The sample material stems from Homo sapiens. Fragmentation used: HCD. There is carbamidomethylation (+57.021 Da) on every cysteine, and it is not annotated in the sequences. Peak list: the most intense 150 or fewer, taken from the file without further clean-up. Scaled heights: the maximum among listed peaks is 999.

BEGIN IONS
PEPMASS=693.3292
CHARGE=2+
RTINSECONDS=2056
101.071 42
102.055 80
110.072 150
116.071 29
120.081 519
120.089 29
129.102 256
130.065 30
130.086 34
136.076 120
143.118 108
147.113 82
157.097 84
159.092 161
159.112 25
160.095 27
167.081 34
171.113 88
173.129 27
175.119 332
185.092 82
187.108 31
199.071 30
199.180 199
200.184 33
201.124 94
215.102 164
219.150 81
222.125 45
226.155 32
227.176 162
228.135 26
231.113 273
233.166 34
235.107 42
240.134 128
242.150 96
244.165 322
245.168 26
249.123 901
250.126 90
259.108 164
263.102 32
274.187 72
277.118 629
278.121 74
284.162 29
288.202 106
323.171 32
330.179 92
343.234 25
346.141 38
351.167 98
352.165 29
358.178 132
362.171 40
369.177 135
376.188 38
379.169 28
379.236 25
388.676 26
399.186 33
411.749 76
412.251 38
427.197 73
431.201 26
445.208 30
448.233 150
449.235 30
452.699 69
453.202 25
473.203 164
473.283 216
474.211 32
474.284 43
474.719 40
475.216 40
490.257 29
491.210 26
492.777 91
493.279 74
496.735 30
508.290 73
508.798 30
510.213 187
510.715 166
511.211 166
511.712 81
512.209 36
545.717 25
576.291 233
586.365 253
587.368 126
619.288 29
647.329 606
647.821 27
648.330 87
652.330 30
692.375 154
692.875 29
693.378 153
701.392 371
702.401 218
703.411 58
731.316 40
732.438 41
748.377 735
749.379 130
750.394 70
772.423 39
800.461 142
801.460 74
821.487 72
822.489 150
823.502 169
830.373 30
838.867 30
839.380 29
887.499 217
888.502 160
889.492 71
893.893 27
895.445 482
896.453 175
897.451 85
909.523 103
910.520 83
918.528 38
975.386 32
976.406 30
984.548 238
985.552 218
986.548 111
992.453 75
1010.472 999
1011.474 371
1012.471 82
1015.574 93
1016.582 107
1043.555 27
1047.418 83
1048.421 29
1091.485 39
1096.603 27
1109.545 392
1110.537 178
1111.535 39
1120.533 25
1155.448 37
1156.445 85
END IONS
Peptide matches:
* EFVDFTAQCLR, probability 99%
Mods: only the fixed ones
Calculated monoisotopic mass: 1384.6445 Da
Share of listed intensity explained: 46%
Bond coverage: 9 of 10
Organism: Homo sapiens
Ions assigned: immonium Q = 101.071 | a1 = 102.055 | immonium F = 120.081 | y1 = 175.119 | internal VD-28 = 187.108 | internal VD = 215.102 | internal DF-28 = 235.107 | a2 = 249.123 | a2 13C = 250.126 | b2-18 = 259.108 | internal DF = 263.102 | b2 = 277.118 | b2 13C = 278.121 | y2 = 288.202 | b3-18 = 358.178 | internal FVD = 362.171 | b3 = 376.188 | y3 = 448.233 | y3 13C = 449.235 | b4-18 = 473.203 | b4-18 13C = 474.211 | b4 = 491.210 | y8-18^2+ = 496.735 | y4 = 576.291 | y5 = 647.329 | y5 13C = 648.330 | y6 = 748.377 | y6 13C = 749.379 | y7 = 895.445 | y7 13C = 896.453 | y7 13C2 = 897.451 | y8-18 = 992.453 | y8 = 1010.472 | y8 13C = 1011.474 | y8 13C2 = 1012.471 | y9 = 1109.545